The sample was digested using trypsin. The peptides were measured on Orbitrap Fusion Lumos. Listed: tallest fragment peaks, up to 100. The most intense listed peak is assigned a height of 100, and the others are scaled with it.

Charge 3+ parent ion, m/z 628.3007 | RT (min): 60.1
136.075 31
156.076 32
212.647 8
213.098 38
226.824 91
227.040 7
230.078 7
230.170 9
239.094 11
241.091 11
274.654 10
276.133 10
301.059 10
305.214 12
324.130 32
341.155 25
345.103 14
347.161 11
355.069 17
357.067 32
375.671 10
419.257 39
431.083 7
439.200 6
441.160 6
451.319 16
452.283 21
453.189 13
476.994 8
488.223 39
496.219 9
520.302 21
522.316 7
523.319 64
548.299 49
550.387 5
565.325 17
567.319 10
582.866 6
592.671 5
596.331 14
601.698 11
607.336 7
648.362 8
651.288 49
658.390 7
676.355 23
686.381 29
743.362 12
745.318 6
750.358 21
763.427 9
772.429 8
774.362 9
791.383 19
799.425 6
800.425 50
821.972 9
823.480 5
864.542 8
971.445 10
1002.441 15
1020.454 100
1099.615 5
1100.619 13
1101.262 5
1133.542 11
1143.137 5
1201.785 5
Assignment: [TMTpro]-NEQDGGDLVYFQGH
Certainty: 0.99
Next best: n/a
Mods: a TMTpro tag on the N-terminus
Molecular formula: C76[13C]7H120N20[15N]2O28
Calculated mass: 1881.8818 Da
Cleavages seen: 11 of 13
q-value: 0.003
Cleavage: one end was not made by the enzyme
Residues the ladder does not order: G5-D7
Fragment matches:
  136.08 immonium Y
  156.08 y1
  213.10 y2
  230.08 int DGG
  276.13 int FQ
  305.21 tag ion
  324.13 y3-NH3
  341.16 y3
  345.10 int DGGD
  419.26 b1
  439.20 int YFQ
  488.22 y4
  496.22 int YFQG
  520.30 a2
  548.30 b2
  648.36 a3
  651.29 y5
  676.36 b3
  750.36 y6
  774.36 b4-NH3
  791.38 b4
  1002.44 b7-H2O
  1020.45 b7
  1133.54 b8